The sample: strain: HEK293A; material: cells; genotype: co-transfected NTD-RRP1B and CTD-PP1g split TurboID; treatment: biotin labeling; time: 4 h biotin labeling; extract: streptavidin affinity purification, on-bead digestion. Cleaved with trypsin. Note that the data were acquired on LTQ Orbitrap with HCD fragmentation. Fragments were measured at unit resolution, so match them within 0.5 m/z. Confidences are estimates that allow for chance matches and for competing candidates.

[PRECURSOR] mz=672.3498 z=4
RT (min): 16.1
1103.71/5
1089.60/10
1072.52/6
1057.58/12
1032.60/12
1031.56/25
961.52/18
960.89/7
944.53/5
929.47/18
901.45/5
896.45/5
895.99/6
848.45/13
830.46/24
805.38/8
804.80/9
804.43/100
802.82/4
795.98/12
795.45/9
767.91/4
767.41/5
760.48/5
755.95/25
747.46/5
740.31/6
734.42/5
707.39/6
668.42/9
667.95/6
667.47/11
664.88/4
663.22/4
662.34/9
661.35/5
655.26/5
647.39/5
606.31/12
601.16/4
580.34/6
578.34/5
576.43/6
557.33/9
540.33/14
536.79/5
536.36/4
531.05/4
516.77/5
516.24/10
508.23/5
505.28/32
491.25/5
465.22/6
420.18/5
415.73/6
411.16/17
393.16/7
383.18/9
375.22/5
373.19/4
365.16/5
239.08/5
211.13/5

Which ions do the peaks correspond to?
{"491.25": "y4", "578.34": "y5 +S", "1031.56": "y9", "516.24": "y9(2+)", "895.99": "y17(2+)", "540.33": "b5", "896.45": "b8 +KVE", "804.43": "b23(3+)", "1089.60": "b21-H2O(2+)", "1032.60": "y9 iso1"}

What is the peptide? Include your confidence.
1) NRTPAKVEDAADSATKPENLSSKTR - confident, 99%